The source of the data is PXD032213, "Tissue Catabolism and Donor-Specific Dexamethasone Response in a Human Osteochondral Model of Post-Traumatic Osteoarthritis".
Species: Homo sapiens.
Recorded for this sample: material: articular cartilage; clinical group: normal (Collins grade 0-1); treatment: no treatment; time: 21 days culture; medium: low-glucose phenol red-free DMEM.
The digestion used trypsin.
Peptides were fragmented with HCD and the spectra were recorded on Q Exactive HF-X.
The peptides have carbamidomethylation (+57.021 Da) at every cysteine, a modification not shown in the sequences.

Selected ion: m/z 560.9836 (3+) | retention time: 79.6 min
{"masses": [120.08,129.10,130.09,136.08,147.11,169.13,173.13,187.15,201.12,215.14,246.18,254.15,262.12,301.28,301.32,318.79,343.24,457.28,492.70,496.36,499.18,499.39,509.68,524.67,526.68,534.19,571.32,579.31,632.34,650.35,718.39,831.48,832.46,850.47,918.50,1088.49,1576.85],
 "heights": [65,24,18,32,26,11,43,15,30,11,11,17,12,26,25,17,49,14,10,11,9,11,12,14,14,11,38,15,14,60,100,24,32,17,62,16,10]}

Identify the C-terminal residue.
K (lysine).

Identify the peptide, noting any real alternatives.
KSLYSAISLFNNPVK
Confidence in the match: 99%

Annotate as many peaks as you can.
{"120.08": "imm F", "129.10": "y1-H2O", "130.09": "y1-NH3", "136.08": "imm Y", "147.11": "y1", "173.13": "int. SL-CO", "201.12": "int. SL", "246.18": "y2", "262.12": "int. FN", "343.24": "y3", "457.28": "y4", "571.32": "y5", "579.31": "b5", "632.34": "b6-H2O", "650.35": "b6", "718.39": "y6", "831.48": "y7", "832.46": "b8-H2O", "850.47": "b8", "918.50": "y8"}